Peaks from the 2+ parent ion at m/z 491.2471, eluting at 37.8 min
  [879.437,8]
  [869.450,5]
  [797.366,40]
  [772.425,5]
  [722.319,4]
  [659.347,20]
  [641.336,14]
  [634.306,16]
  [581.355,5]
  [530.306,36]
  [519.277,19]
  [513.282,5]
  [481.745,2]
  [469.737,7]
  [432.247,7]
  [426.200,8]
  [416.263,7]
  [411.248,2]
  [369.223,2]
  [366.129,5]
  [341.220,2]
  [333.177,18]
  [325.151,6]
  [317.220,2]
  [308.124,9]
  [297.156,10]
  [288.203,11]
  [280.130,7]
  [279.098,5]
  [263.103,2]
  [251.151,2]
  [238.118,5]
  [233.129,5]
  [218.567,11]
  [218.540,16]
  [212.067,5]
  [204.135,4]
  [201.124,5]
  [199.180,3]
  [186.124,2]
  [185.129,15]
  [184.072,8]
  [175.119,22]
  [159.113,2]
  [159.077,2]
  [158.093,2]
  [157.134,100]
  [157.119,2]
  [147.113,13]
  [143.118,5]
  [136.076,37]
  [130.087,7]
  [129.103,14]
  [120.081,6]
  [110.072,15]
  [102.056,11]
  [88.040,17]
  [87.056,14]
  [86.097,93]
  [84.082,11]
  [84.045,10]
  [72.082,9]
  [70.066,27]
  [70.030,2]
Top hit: AIYDSVGEK (98%)
Molecular formula: C43H68N10O16; Calculated monoisotopic mass: 980.4815 Da; Mass error: -1.9 ppm; Share of listed intensity explained: 56%; Bonds covered: 6 of 8
Explained peaks:
  [879.437,8] = none
  [869.450,5] = none
  [797.366,40] = y7
  [772.425,5] = none
  [722.319,4] = none
  [659.347,20] = none
  [641.336,14] = none
  [634.306,16] = y6
  [581.355,5] = none
  [530.306,36] = none
  [519.277,19] = y5
  [513.282,5] = none
  [481.745,2] = none
  [469.737,7] = none
  [432.247,7] = y4
  [426.200,8] = none
  [416.263,7] = none
  [411.248,2] = none
  [369.223,2] = none
  [366.129,5] = internal YDS
  [341.220,2] = none
  [333.177,18] = y3
  [325.151,6] = none
  [317.220,2] = none
  [308.124,9] = none
  [297.156,10] = none
  [288.203,11] = none
  [280.130,7] = none
  [279.098,5] = internal YD
  [263.103,2] = none
  [251.151,2] = none
  [238.118,5] = none
  [233.129,5] = none
  [218.567,11] = none
  [218.540,16] = none
  [212.067,5] = none
  [204.135,4] = none
  [201.124,5] = none
  [199.180,3] = none
  [186.124,2] = none
  [185.129,15] = b2
  [184.072,8] = none
  [175.119,22] = none
  [159.113,2] = none
  [159.077,2] = none
  [158.093,2] = none
  [157.134,100] = a2
  [157.119,2] = none
  [147.113,13] = y1
  [143.118,5] = none
  [136.076,37] = imm Y
  [130.087,7] = y1-17
  [129.103,14] = y1-18
  [120.081,6] = none
  [110.072,15] = none
  [102.056,11] = imm E
  [88.040,17] = imm D
  [87.056,14] = none
  [86.097,93] = imm L/I
  [84.082,11] = imm K-17
  [84.045,10] = imm E-18
  [72.082,9] = imm V
  [70.066,27] = none
  [70.030,2] = none

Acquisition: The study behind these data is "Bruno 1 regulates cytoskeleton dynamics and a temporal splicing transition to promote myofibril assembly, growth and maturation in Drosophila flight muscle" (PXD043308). Organism(s): Drosophila melanogaster. Experimental condition: material: flight muscle. The digest was prepared with trypsin. Setup: Q Exactive HF, HCD.